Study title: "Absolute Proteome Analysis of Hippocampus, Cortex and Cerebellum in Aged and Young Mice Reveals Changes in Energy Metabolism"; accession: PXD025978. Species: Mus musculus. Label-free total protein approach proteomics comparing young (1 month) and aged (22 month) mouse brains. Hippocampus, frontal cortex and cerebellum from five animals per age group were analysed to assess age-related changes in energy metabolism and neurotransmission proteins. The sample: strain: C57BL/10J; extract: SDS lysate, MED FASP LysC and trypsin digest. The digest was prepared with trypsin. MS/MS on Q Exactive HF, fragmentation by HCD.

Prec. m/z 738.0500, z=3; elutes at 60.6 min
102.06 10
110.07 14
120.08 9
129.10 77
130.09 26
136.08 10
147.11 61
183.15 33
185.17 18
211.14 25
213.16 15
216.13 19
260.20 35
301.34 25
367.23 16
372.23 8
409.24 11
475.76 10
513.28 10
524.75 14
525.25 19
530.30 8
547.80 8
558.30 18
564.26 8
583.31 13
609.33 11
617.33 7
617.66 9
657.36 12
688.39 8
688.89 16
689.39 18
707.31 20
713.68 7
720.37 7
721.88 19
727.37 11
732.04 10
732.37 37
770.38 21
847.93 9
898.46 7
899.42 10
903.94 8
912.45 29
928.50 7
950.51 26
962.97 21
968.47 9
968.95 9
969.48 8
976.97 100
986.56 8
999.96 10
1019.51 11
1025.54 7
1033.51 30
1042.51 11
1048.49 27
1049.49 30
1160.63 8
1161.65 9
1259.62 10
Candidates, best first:
#1 RNSSLPDENNVARLQEELK (confidence 99%)
Calculated monoisotopic mass: 2211.1244 Da
Explained peaks:
102.06 10 immonium E
110.07 14 unassigned
120.08 9 unassigned
129.10 77 y1-H2O
130.09 26 y1-NH3
136.08 10 unassigned
147.11 61 y1
183.15 33 internal LP-CO
185.17 18 unassigned
211.14 25 internal LP
213.16 15 unassigned
216.13 19 unassigned
260.20 35 y2
301.34 25 unassigned
367.23 16 unassigned
372.23 8 unassigned
409.24 11 unassigned
475.76 10 unassigned
513.28 10 unassigned
524.75 14 unassigned
525.25 19 unassigned
530.30 8 unassigned
547.80 8 unassigned
558.30 18 b5
564.26 8 b10²⁺
583.31 13 unassigned
609.33 11 unassigned
617.33 7 unassigned
617.66 9 unassigned
657.36 12 y11²⁺
688.39 8 unassigned
688.89 16 unassigned
689.39 18 unassigned
707.31 20 unassigned
713.68 7 unassigned
720.37 7 unassigned
721.88 19 y12²⁺
727.37 11 b13²⁺
732.04 10 parent-H2O³⁺
732.37 37 parent-NH3³⁺
770.38 21 b7
847.93 9 b15²⁺
898.46 7 unassigned
899.42 10 b8
903.94 8 b16-NH3²⁺
912.45 29 b16²⁺
928.50 7 unassigned
950.51 26 unassigned
962.97 21 y17-NH3²⁺
968.47 9 b17-NH3²⁺
968.95 9 unassigned
969.48 8 unassigned
976.97 100 b17²⁺
986.56 8 y8
999.96 10 unassigned
1019.51 11 y18-H2O²⁺
1025.54 7 unassigned
1033.51 30 b18²⁺
1042.51 11 unassigned
1048.49 27 unassigned
1049.49 30 unassigned
1160.63 8 unassigned
1161.65 9 unassigned
1259.62 10 unassigned